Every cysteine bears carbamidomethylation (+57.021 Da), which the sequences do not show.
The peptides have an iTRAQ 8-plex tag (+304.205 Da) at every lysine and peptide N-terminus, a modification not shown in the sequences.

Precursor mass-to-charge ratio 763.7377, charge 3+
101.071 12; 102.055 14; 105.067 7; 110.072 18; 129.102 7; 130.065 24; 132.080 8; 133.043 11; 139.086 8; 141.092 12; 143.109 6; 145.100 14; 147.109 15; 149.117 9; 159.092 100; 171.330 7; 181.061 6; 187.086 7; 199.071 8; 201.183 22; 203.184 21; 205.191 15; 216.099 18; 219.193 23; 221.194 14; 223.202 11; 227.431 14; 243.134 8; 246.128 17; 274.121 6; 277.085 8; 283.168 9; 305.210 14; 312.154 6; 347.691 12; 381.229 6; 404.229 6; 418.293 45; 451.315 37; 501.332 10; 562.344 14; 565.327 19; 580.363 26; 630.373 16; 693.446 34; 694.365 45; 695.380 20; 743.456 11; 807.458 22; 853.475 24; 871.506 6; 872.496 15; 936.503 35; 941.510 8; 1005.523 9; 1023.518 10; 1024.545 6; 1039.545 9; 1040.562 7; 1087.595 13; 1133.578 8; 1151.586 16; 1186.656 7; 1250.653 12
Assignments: y1 451.32; y2 580.36; y3 693.45; y4 853.48; y5 1039.55; b1 418.29; b2 565.33; b3 694.37; b4 807.46; b5 936.50; b6 1023.52; b7 1151.59; b8 1250.65; y2-18 562.34; b2-64 501.33; b3-64 630.37; b4-64 743.46; b5-64 872.50; b6-18 1005.52; b7-64 1087.60; b7-18 1133.58; b8-64 1186.66; int(SQ) 216.10; int(EL) 243.13; int(CL-28) 246.13; int(CL) 274.12; int(M[Oxidation]E) 277.09; immonium Q 101.07; immonium E 102.06; immonium C(cam) 133.04; immonium W 159.09; cleaved tag 305.21
Putative IDs:
* LM[Oxidation]ELESQVWCLEK	99%
Molecular formula: C87[13C]14H165N23[15N]2O30S2 | Calculated mass: 2288.2006 Da | Precursor error: -4.1 ppm | Intensity explained: 64% | Backbone bonds with an ion: 12 of 12 | Source protein: Ribosome-binding protein 1 (RRBP1, A0A452FQ35) | Taxon: Capra hircus | Stretches of unproven order: none

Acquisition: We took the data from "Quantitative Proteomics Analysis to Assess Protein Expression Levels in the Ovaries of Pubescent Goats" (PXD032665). Sample species: Capra hircus. Conditions of this sample: strain: Anhui white goat; material: ovary; itraq mix: prepubertal and pubertal ovaries. The protein sample was treated with trypsin for digestion. The measurements were made on Q Exactive HF.